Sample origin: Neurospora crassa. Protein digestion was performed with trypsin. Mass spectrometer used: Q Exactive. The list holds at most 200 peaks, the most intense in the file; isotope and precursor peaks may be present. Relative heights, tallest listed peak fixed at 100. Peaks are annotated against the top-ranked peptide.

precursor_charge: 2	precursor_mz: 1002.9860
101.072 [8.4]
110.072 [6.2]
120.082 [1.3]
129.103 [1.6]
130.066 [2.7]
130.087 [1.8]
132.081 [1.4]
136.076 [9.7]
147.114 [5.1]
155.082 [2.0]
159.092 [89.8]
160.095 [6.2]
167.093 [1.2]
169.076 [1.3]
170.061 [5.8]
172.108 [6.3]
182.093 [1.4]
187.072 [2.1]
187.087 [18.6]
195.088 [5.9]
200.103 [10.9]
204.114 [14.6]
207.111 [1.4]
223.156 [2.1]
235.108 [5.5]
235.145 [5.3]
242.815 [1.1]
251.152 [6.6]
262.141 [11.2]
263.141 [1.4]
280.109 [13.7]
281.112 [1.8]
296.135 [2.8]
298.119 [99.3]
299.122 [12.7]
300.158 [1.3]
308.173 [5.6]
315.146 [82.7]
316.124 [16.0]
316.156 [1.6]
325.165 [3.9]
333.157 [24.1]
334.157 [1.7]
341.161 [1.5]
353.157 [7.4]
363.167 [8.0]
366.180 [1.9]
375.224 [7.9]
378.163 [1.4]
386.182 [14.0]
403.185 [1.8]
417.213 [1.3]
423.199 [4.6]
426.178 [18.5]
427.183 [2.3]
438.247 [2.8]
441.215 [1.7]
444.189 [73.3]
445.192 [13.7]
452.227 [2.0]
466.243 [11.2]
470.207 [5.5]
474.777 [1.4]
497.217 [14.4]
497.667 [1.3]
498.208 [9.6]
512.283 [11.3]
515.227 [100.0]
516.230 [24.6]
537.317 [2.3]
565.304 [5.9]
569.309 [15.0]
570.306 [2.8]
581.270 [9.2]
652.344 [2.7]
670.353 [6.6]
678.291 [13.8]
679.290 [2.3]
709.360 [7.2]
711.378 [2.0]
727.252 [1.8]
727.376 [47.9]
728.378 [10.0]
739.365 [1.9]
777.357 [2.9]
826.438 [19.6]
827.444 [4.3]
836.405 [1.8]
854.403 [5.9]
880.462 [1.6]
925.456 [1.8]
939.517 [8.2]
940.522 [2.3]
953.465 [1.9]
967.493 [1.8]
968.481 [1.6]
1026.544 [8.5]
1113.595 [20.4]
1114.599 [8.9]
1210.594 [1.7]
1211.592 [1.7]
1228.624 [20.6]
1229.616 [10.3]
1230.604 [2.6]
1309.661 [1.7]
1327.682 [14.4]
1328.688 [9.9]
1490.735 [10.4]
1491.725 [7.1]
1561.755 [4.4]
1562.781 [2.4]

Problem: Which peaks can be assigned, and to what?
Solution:
immonium Q 101.072
immonium H 110.072
y1-H2O 129.103
y1-NH3 130.087
immonium Y 136.076
y1 147.114
immonium W 159.092
immonium W M+1 160.095
internal-GH-CO 167.093
internal-QA-CO 172.108
internal-GH 195.088
internal-QA 200.103
internal-AY-CO 207.111
internal-HI-CO 223.156
internal-AY 235.108
internal-YV-CO 235.145
internal-HI 251.152
y2 262.141
internal-YV 263.141
internal-TGH 296.135
b2-H2O 298.119
b2-H2O M+1 299.122
internal-GHI 308.173
internal-WQ 315.146
b2 316.124
internal-GTGH 353.157
internal-QAY 363.167
internal-HID 366.180
y3 375.224
internal-WQA 386.182
internal-DSSL 403.185
internal-GHID 423.199
b3-H2O 426.178
b3-H2O M+1 427.183
b3 444.189
b3 M+1 445.192
b4-H2O 497.217
b4-NH3 498.208
y4 512.283
b4 515.227
b4 M+1 516.230
y5 569.309
y6-H2O 652.344
y6 670.353
b5 678.291
b5 M+1 679.290
y7-H2O 709.360
y7 727.376
y7 M+1 728.378
b6 777.357
y8 826.438
y8 M+1 827.444
y16-H2O^2 836.405
y9 939.517
y9 M+1 940.522
y10 1026.544
y11 1113.595
y11 M+1 1114.599
y12-H2O 1210.594
y12-H2O M+1 1211.592
y12 1228.624
y13-H2O 1309.661
y13 1327.682
y13 M+1 1328.688
y14 1490.735
y15 1561.755

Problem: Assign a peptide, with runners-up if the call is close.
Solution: (+42.01)-SWQAYVDSSLVGTGHIDK - secure, 99%